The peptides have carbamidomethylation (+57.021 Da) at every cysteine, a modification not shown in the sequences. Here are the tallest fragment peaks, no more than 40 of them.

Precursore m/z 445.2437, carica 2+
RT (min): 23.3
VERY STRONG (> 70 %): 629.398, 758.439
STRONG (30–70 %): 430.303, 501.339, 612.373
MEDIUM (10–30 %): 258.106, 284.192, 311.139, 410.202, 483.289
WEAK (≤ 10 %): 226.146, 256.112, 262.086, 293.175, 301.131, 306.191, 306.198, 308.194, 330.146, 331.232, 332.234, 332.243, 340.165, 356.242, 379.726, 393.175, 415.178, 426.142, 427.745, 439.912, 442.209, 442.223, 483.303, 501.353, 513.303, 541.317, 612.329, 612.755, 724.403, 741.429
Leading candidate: MEQAVLAK (99%)
Modifications: none
Formula: C38H68N10O12S
Precursor error: -1.2 ppm
Intensity explained: 57%
Bonds covered: 5 of 7
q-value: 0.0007
Source protein: Indolepyruvate oxidoreductase subunit IorA (NEF87_005012, A0ABY6I2C8)
Taxon: Candidatus Lokiarchaeum
Order not shown by the fragments: L6-K8
Peak annotations:
258.106	internal-EQ
331.232	y3
379.726	y7²⁺
430.303	y4
501.339	y5
612.373	y6-NH3
629.398	y6
758.439	y7

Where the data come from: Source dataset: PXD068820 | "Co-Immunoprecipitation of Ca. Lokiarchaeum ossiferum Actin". Taxon: Candidatus Lokiarchaeum ossiferum. Experimental condition: material: formaldehyde-crosslinked cell lysate; treatment: anti-Lokiactin antibody pull-down; extract: immunoprecipitation, on-bead digest. Digestion was done with trypsin. Instrument: timsTOF HT.